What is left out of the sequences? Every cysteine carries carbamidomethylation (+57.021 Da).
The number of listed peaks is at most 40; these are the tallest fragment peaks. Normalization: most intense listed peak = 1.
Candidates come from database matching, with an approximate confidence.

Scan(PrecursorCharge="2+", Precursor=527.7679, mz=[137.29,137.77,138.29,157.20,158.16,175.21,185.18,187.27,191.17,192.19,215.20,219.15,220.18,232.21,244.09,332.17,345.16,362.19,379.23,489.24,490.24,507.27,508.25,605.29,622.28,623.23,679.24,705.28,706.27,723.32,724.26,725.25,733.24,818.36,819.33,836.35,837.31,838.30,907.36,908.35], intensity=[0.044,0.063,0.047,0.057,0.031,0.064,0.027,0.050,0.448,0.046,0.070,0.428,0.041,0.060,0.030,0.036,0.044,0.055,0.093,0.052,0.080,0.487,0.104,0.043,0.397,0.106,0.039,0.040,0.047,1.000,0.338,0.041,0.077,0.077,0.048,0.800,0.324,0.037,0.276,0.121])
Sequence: FALTDQFGR (0.99)
PTMs: none; Elemental formula: C48H71N13O14; Precursor error: -2.9 ppm; Intensity explained: 89%; Protein's organism: Trichodesmium erythraeum; Measured neutral mass: 1053.521 Da
Peaks accounted for:
- 175.21: y1
- 232.21: y2
- 379.23: y3
- 507.27: y4
- 622.28: y5
- 723.32: y6
- 836.35: y7
- 907.36: y8
- 219.15: b2
- 332.17: b3
- 157.20: y1-H2O
- 215.20: y2-NH3
- 489.24: y4-H2O
- 490.24: y4-NH3
- 605.29: y5-NH3
- 705.28: y6-H2O
- 706.27: y6-NH3
- 818.36: y7-H2O
- 191.17: a2
- 508.25: y4 isotope
- 623.23: y5 isotope
- 724.26: y6 isotope
- 837.31: y7 isotope
- 908.35: y8 isotope

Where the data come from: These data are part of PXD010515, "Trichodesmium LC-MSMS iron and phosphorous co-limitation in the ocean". Species sampled: Trichodesmium erythraeum IMS101. Digest: trypsin. The spectra were recorded on Orbitrap Fusion. Fragment tolerance: 0.5 m/z.